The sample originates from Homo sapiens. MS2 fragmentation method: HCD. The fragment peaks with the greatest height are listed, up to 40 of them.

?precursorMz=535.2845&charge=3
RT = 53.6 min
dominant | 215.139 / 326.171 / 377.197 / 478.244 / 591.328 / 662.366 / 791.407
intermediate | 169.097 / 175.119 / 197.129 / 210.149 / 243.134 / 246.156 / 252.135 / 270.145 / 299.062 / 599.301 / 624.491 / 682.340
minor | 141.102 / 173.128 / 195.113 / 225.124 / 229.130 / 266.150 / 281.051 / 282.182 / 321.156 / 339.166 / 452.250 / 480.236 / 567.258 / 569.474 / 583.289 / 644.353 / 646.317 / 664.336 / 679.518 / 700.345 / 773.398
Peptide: EITPATSLEALTMAR
Posterior probability: 99%
Elemental formula: C68H118N18O24S
Theoretical neutral mass: 1602.8287 Da
Protein match: Ribokinase (RBKS, Q9H477)
Species: Homo sapiens
Peak labels:
| m/z | ion |
|---|---|
| 478.244 | y4 |
| 591.328 | y5 |
| 662.366 | y6 |
| 377.197 | y3 |
| 215.139 | a2 |
| 326.171 | b3-H2O |
| 791.407 | y7 |
| 175.119 | y1 |
| 246.156 | y2 |
| 252.135 | internal TPA-H2O |
| 270.145 | internal TPA |
| 243.134 | b2 |
| 169.097 | internal PA |
| 599.301 | internal PATSLE |
| 682.340 | b7-H2O |
| 229.130 | y2-NH3 |
| 225.124 | b2-H2O |
| 141.102 | internal PA-CO |
| 644.353 | y6-H2O |
| 773.398 | y7-H2O |
| 700.345 | b7 |